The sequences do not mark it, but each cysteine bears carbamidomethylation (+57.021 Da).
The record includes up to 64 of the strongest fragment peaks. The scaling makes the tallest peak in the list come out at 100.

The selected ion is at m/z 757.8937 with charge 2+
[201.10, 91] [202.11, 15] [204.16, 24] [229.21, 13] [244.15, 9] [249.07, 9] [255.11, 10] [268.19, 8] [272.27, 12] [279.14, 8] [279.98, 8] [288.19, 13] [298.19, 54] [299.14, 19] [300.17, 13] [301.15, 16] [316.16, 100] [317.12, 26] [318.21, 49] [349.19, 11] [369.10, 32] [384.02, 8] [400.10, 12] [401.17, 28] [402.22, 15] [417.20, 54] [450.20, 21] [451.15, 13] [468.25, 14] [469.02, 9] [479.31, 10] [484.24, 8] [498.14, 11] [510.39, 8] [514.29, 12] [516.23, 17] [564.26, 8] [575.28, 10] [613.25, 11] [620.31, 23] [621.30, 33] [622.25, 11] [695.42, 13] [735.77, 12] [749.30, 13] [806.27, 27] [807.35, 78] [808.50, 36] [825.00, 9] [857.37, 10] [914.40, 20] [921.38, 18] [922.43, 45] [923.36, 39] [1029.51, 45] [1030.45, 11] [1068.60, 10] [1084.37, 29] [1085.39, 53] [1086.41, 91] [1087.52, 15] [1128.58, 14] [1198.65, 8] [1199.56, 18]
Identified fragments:
- y2, 204.16
- y3, 318.21
- y4, 417.20
- y5, 516.23
- y8, 857.37
- y9, 914.40
- y10, 1029.51
- y11, 1128.58
- b2, 201.10
- y3-NH3, 301.15
- y12-NH3, 1198.65
- b4-H2O, 369.10
- b5-H2O, 468.25
- a3, 272.27
- y10+i, 1030.45
Call: AEVSVDGNNLVVNGK (very strong)
Molecular formula: C63H107N19O24
Calculated monoisotopic mass: 1513.7736 Da
Mass error: -0.5 ppm
Matched intensity: 28%
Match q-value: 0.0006
Peptide ends: one end was not made by the enzyme
Residues whose order the peaks leave open: A1-E2, V3-S4, N8-L10, G14-K15

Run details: Organism of origin: Bacillus subtilis subsp. subtilis NCIB 3610 = ATCC 6051 = DSM 10. The sample: strain: NCIB 3610; material: pellicle biofilm cells; time: 28 h. Digestion enzyme: trypsin. MS2 fragmentation method: HCD. Expect fragment mass errors of up to 0.5 m/z.